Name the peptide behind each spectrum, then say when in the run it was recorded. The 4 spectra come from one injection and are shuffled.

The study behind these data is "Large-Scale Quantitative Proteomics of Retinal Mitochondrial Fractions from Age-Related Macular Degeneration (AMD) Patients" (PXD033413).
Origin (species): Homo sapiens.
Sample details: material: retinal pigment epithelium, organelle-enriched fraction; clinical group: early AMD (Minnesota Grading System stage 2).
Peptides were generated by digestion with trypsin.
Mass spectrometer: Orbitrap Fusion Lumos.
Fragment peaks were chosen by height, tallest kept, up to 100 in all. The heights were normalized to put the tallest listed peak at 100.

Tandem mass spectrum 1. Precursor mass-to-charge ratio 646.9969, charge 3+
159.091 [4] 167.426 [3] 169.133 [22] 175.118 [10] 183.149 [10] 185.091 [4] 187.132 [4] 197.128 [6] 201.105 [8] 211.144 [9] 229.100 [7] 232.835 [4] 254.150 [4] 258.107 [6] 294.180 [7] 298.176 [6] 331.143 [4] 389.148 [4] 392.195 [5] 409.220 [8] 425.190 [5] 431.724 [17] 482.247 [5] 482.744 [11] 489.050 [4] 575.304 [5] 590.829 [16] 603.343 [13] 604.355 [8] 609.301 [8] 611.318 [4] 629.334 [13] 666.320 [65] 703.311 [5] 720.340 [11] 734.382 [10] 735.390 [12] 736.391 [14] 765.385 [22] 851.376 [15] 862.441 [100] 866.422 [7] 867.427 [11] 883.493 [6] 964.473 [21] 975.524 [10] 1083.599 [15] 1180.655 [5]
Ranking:
#1 LAMQEFMILPVGAESFR	99%
Fragment annotation: internal PV-CO at 169.133 | y1 at 175.118 | internal LP-CO at 183.149 | internal PV at 197.128 | internal LP at 211.144 | internal PVG at 254.150 | internal QE at 258.107 | internal AMQ at 331.143 | internal MQE at 389.148 | y3-NH3 at 392.195 | y3 at 409.220 | y8++ at 431.724 | y5 at 609.301 | y6 at 666.320 | b6-NH3 at 703.311 | b6 at 720.340 | y7 at 765.385 | b7 at 851.376 | y8 at 862.441 | b8 at 964.473 | y9 at 975.524
Eluted at 141.0 min

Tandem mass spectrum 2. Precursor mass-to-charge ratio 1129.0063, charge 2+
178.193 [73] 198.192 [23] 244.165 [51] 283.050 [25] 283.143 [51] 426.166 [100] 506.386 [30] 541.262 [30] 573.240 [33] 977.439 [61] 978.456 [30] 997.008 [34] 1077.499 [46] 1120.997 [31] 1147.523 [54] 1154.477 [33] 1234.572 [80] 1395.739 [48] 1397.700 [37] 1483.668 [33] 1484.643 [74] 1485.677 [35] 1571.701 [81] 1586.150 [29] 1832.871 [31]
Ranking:
#1 YFDFLSSYSAVNQGHC[Carbamidomethyl]HPK	99%
Fragment annotation: y2 at 244.165 | a2 at 283.143 | b3 at 426.166 | y4 at 541.262 | b4 at 573.240 | y8 at 977.439 | y10 at 1147.523 | y11 at 1234.572 | y13 at 1484.643 | y14 at 1571.701
Eluted at 73.2 min

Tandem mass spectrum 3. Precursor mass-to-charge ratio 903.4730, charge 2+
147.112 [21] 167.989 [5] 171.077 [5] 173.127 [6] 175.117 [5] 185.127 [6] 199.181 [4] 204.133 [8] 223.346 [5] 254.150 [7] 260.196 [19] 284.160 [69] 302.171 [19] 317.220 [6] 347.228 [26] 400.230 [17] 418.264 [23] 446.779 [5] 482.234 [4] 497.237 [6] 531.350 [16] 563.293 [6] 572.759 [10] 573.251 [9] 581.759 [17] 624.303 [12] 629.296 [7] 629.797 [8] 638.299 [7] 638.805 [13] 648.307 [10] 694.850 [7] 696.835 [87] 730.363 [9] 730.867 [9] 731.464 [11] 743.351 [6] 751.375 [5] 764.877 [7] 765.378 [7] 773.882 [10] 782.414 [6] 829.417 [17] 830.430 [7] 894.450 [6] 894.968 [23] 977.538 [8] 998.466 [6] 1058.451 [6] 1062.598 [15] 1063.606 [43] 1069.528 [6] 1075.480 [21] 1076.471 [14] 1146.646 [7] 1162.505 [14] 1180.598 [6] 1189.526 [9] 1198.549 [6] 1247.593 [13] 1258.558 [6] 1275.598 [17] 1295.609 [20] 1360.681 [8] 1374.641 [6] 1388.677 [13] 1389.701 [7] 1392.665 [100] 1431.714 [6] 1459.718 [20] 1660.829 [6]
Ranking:
#1 RKDLNSDMDSILASLK	99%
Fragment annotation: y1 at 147.112 | internal LA at 185.127 | y2 at 260.196 | y3 at 347.228 | b3 at 400.230 | y4 at 418.264 | y5 at 531.350 | b10-H2O++ at 572.759 | b10-NH3++ at 573.251 | b10++ at 581.759 | b11-H2O++ at 629.296 | b11-NH3++ at 629.797 | b11++ at 638.299 | y12-NH3++ at 638.805 | b12++ at 694.850 | b13++ at 730.363 | b13++ M+1 at 730.867 | y7 at 731.464 | b14-H2O++ at 764.877 | b14-H2O++ M+1 at 765.378 | b14++ at 773.882 | b7 at 829.417 | b15++ at 830.430 | precursor-NH3++ at 894.968 | y9 at 977.538 | b9-NH3 at 1058.451 | b9 at 1075.480 | b10 at 1162.505 | b11-NH3 at 1258.558 | b11 at 1275.598 | a12 at 1360.681 | b12 at 1388.677 | y13-NH3 at 1389.701 | a13 at 1431.714 | b13 at 1459.718
Eluted at 88.3 min

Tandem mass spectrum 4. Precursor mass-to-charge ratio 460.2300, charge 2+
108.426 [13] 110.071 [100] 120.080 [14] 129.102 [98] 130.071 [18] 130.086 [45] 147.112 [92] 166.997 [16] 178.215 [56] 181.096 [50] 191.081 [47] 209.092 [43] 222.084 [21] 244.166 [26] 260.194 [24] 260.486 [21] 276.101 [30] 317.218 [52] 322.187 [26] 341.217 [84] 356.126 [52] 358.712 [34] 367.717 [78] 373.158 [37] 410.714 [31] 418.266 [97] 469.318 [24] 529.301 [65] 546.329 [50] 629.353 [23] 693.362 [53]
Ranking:
#1 EPM[Oxidation]QTGIK	99%
Fragment annotation: y1-H2O at 129.102 | y1-NH3 at 130.086 | y1 at 147.112 | b2-H2O at 209.092 | y2 at 260.194 | internal M[Oxidation]Q at 276.101 | y3 at 317.218 | b3-H2O at 356.126 | y4 at 418.266 | y5-NH3 at 529.301 | y5 at 546.329 | y6 at 693.362
Eluted at 22.0 min